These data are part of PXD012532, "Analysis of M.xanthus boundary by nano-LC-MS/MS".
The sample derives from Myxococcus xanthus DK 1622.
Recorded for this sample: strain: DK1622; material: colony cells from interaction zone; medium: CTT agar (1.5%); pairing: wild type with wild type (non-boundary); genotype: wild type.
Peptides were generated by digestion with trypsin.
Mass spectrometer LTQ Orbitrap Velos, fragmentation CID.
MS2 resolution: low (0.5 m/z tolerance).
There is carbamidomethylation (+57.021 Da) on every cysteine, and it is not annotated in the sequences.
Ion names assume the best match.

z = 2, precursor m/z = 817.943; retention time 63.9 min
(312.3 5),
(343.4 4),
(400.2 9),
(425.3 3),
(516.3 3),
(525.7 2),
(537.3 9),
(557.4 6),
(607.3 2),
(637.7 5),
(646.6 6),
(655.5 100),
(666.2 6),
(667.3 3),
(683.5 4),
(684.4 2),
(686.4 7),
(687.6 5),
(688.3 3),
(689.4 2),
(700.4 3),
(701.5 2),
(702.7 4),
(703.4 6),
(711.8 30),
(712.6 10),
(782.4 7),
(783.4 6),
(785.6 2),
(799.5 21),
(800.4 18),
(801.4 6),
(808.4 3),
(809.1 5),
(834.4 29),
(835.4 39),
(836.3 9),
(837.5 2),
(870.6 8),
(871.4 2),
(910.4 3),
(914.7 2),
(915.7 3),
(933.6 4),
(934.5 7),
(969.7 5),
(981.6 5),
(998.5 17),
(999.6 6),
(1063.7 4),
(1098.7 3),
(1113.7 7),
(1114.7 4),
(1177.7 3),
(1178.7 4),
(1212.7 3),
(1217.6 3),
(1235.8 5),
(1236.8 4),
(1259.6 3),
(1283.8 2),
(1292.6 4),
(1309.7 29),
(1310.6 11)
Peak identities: y3 343.4, y4 400.2, y5 537.3, y12^2+ 655.5, y6 666.2, y6 isotope 667.3, y13^2+ 711.8, y8 870.6, y8 isotope 871.4, b9 969.7, y9-NH3 981.6, y9 998.5, y9 isotope 999.6, b10 1098.7, y10 1113.7, y10 isotope 1114.7, y11 1212.7, b11-H2O 1217.6, b11 1235.8, b11 isotope 1236.8, y12 1309.7, y12 isotope 1310.6
Peptide call: VILPVDQGFEHGPAR
Match confidence: near certain
Mods: none
Elemental formula: C74H115N21O21
Source protein: fructose-bisphosphate aldolase (MXAN_3743, Q1D5Z8)
Residues: 58-72
Protein's organism: Myxococcus xanthus
Precursor neutral mass: 1633.871 Da
Order not shown by the fragments: V1-I2, G8-F9, P13-R15